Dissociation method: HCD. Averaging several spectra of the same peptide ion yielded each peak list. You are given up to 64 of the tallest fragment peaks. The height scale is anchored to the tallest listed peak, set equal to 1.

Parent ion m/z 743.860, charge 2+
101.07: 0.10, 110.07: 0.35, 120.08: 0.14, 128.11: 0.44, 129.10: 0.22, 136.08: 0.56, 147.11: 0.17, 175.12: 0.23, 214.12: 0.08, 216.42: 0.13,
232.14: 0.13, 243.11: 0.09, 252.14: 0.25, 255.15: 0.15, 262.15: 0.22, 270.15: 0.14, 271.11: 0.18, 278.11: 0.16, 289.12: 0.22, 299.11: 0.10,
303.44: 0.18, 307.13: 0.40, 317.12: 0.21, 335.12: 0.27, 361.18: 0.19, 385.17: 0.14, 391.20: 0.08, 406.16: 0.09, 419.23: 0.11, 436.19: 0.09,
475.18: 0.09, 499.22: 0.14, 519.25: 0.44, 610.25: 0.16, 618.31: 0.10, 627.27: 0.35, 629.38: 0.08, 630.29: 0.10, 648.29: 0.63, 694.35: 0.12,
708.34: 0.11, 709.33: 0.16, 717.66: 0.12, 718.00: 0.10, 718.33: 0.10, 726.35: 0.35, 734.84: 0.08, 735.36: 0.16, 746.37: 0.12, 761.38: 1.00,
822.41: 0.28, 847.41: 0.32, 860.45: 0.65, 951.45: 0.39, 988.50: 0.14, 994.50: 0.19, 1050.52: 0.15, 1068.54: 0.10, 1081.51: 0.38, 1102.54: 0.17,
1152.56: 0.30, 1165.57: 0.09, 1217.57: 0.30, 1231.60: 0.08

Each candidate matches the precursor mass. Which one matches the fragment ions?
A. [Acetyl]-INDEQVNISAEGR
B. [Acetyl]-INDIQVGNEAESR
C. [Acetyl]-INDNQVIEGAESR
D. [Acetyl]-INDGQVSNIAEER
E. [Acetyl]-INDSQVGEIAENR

Choice C ([Acetyl]-INDNQVIEGAESR).

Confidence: 99%
What each peak is: 175.12 is y1 | 262.15 is y2 | 391.20 is y3 | 519.25 is y5 | 648.29 is y6 | 761.38 is y7 | 860.45 is y8 | 988.50 is y9 | 1102.54 is y10 | 1217.57 is y11 | 270.15 is b2 | 385.17 is b3 | 499.22 is b4 | 627.27 is b5 | 726.35 is b6 | 630.29 is y6-H2O | 252.14 is b2-H2O | 610.25 is b5-NH3 | 708.34 is b6-H2O | 709.33 is b6-NH3 | 822.41 is b7-NH3 | 951.45 is b8-NH3 | 128.11 is a1 | 734.84 is precursor-H2O(2+) | 735.36 is precursor-NH3(2+) | 243.11 is internal NQ | 101.07 is Imm-Q